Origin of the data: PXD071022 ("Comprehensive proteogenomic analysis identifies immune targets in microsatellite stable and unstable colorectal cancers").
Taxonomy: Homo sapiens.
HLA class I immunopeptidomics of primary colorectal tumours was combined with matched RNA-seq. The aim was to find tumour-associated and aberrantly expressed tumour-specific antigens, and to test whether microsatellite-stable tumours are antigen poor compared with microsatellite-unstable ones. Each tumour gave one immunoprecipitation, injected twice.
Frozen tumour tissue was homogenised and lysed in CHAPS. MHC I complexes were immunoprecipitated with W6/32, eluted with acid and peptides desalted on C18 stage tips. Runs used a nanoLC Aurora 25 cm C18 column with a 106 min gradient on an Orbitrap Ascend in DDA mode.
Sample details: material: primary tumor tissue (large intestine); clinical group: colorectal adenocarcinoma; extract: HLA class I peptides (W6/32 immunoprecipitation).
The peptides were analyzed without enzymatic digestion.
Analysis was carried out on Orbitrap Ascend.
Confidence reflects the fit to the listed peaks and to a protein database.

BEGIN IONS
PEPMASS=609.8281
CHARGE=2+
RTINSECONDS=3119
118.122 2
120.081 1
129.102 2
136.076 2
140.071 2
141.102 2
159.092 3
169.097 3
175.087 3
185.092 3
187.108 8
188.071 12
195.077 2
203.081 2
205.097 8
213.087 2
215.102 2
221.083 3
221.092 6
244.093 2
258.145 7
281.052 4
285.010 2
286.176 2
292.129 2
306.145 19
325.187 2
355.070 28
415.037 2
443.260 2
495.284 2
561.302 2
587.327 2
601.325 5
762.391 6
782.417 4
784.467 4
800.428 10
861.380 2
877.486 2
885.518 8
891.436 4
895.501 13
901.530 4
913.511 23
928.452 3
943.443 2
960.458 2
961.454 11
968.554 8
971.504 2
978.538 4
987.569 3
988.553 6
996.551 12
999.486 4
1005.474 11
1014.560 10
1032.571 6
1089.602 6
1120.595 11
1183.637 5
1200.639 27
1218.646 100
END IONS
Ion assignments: {"y_1": 205.097, "y_2": 306.145, "y_7": 901.530, "y_8": 988.553, "y_9": 1089.602, "b_7": 800.428, "b_8": 913.511, "b_9": 1014.560, "b_2-H2O": 213.087, "b_7-H2O": 782.417, "b_8-H2O": 895.501, "b_9-H2O": 996.551, "a_8": 885.518, "prec": 1218.646, "W immonium": 159.092}
Putative peptide: ETSPRTKITW
Certainty: very high
Modifications: none | Molecular formula: C54H87N15O17 | Monoisotopic mass: 1217.6404 Da | Intensity explained: 49% | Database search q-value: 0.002 | Protein match: Gamma-adducin (ADD3, Q9UEY8) | Position in protein: 459-468 | Residues whose order the peaks leave open: P4-K7